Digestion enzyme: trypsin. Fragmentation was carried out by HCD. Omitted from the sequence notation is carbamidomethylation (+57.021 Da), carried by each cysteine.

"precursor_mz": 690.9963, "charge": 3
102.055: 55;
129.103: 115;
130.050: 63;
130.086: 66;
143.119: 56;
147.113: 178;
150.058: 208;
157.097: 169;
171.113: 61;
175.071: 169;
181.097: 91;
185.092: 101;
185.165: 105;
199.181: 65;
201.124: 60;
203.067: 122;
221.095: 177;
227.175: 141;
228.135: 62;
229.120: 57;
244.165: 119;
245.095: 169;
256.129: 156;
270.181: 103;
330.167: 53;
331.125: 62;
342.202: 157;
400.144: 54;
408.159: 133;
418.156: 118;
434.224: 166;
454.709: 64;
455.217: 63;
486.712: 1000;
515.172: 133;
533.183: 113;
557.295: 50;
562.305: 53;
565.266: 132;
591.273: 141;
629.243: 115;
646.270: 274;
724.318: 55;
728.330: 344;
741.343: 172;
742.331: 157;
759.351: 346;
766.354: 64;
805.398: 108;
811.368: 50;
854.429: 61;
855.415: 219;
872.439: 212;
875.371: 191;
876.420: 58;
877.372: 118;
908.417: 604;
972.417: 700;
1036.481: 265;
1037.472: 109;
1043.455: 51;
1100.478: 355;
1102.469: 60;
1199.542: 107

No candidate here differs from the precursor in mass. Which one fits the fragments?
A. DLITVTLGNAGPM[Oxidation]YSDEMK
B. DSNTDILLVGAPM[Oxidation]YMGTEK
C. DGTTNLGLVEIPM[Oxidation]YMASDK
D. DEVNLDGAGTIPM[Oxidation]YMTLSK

Best fit: B
b and y ions with a match: 3 for A, 16 for B, 1 for C and 2 for D.

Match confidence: 99%
What each peak is: y1 147.113, y4 434.224, y5 565.266, y6 728.330, y7 875.371, y8 972.417, y8++ 486.712, y9 1043.455, y10 1100.478, y11 1199.542, b2 203.067, b4 418.156, b5 533.183, b6 646.270, b7 759.351, b8 872.439, y1-H2O 129.103, y1-NH3 130.086, y7-CH4SO 811.368, y8-CH4SO 908.417, y10-CH4SO 1036.481, y11-H2O++ 591.273, b4-H2O 400.144, b5-H2O 515.172, b6-NH3 629.243, b7-H2O 741.343, b7-NH3 742.331, b8-H2O 854.429, b8-NH3 855.415, a2 175.071, int. VG 157.097, int. IL-CO 199.181, int. DI-CO 201.124, int. IL 227.175, int. VGA 228.135, int. DI 229.120, int. PM[Oxidation] 245.095, int. LVG 270.181, int. TDI 330.167, int. NTD 331.125, int. DIL 342.202, int. PM[Oxidation]Y 408.159, imm(E) 102.055